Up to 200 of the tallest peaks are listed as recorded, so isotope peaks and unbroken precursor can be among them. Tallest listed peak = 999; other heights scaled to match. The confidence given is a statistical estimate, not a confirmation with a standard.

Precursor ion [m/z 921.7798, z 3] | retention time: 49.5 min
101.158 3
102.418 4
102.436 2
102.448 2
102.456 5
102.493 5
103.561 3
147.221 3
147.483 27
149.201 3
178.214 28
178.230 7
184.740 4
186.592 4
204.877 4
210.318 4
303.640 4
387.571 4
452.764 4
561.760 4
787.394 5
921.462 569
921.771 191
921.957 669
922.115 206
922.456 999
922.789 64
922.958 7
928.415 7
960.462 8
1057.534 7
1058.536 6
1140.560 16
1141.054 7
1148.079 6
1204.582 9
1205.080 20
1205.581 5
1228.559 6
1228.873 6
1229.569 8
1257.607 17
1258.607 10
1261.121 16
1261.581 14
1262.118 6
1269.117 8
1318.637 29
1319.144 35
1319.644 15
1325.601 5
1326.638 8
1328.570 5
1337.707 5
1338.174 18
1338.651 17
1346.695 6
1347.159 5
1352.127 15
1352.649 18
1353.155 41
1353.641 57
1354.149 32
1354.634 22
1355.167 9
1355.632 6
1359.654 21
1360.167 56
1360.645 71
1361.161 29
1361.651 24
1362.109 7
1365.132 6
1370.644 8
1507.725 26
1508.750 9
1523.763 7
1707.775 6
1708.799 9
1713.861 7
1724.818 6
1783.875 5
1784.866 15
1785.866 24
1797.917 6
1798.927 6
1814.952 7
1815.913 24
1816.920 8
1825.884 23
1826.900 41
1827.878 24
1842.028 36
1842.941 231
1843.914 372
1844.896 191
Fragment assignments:
- 921.771: parent+++
- 928.415: c8+
- 1057.534: z10+
- 1058.536: z10+ 13C
- 1204.582: z22++
- 1205.080: z22++ 13C
- 1205.581: z22++ 13C2
- 1257.607: z12+
- 1258.607: z12+ 13C
- 1261.121: z23++
- 1318.637: z24++
- 1319.144: z24++ 13C
- 1319.644: z24++ 13C2
- 1507.725: c13+
- 1707.775: c15+
Candidate: [Gln->pyro-Glu]-QDLEAAYHITDIHEALALSEVGNDR [90%]
PTMs: cyclisation to pyroglutamate on the N-terminus
Calculated mass: 2762.3148 Da
Precursor mass error: +1.0 ppm
Intensity explained: 9%
Cleavages seen: 6 of 24
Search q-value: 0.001
Neutral mass: 2762.318 Da
Residues whose order the peaks leave open: E4-H8, I9-H13, E14-A15, L16-R25

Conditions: Recorded for this sample: run type: standard; material: synthetic tryptic peptide pool. Note that the data were acquired on Orbitrap Fusion ETD with ETD fragmentation. These are synthetic peptides, not a digest.